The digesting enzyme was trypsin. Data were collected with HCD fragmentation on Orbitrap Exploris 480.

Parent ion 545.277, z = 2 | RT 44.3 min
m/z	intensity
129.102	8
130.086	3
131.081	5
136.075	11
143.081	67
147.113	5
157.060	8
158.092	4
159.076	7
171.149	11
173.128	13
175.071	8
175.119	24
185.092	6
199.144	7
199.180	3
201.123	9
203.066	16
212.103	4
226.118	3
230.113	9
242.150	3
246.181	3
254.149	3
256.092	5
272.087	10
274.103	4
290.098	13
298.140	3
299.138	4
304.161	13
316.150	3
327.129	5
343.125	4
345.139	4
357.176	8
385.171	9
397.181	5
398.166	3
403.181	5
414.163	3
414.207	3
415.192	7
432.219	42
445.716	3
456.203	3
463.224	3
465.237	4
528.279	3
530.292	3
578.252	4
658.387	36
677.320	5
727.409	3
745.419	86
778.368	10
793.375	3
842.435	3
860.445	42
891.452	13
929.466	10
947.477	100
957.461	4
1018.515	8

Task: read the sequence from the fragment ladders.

The precursor appears at m/z 545.277 with charge 2+; its neutral mass is 1088.539 Da.

y series, C-terminal residue first, counted from water plus a proton (19.018):
y1 175.119: +156.101 = R
y2 304.161: +129.042 = E
y3 432.219: +128.058 = Q
y5 658.387: +226.168 = a mass that would fit L/I + L/I
y6 745.419: +87.032 = S
y7 860.445: +115.026 = D
y8 947.477: +87.032 = S
y9 1018.515: +71.038 = A
Remaining mass between the last y ion and MH+: 71.03 = A

The b-ion series, read from the N-terminus, with a start of 1.007 (one proton):
b2 143.081: +142.074 = a mass that would fit A + A
b3 230.113: +87.032 = S
b4 345.139: +115.026 = D

Sequence with mass gaps: AASDS{226.168}QER.

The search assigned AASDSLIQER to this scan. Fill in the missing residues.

- LI: calculated 226.168, observed 226.168
Total: 1088.546 Da calculated, 1088.539 Da from the precursor.

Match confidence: secure
Assignments:
mz,ion
175.119,y1
304.161,y2
432.219,y3
658.387,y5
745.419,y6
860.445,y7
947.477,y8
1018.515,y9
143.081,b2
230.113,b3
345.139,b4
158.092,y1-NH3
414.207,y3-H2O
415.192,y3-NH3
528.279,y4-NH3
727.409,y6-H2O
842.435,y7-H2O
929.466,y8-H2O
465.237,y8-H2O 2+
212.103,b3-H2O
327.129,b4-H2O
414.163,b5-H2O
131.081,int. AS-CO
159.076,int. AS
173.128,int. SL-CO
175.071,int. SD-CO
201.123,int. SL
203.066,int. SD
242.150,int. IQ
256.092,int. ASD-H2O
272.087,int. SDS-H2O
274.103,int. ASD
290.098,int. SDS
298.140,int. DSL-H2O
316.150,int. DSL
403.181,int. SDSL